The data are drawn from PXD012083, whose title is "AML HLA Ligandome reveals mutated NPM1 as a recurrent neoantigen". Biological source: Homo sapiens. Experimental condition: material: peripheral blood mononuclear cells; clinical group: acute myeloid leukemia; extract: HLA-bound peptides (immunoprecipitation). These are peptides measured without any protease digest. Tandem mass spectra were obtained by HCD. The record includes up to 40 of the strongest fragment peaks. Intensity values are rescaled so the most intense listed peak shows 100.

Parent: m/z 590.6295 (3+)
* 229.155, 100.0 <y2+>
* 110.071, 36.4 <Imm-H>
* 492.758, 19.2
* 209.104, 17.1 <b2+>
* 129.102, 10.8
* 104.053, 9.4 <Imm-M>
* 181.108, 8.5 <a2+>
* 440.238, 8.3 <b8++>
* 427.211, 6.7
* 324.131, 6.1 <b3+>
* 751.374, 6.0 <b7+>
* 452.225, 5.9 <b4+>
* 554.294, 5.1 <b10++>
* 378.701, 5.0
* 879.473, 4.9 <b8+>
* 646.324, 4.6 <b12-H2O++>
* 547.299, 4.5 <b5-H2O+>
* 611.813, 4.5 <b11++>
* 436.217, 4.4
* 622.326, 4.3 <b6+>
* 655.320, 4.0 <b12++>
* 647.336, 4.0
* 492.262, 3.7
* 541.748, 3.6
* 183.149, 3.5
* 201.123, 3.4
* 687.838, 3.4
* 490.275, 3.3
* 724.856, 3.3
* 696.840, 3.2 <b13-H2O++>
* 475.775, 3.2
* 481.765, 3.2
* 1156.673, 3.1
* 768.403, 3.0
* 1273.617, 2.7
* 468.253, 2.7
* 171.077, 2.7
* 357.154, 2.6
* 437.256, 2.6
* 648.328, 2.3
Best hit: HADKLGEKVEDSTMPI
Probability: 99%
Chemical formula: C75H124N20O27S
Error: +0.1 ppm
Backbone bonds with an ion: 10 of 15
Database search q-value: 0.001
Protein: Heterochromatin protein 1-binding protein 3 (HP1BP3, Q5SSJ5)
Residues: 26-41
Residues whose order the peaks leave open: H1-A2, L5-G6, V9-E10, T13-M14, P15-I16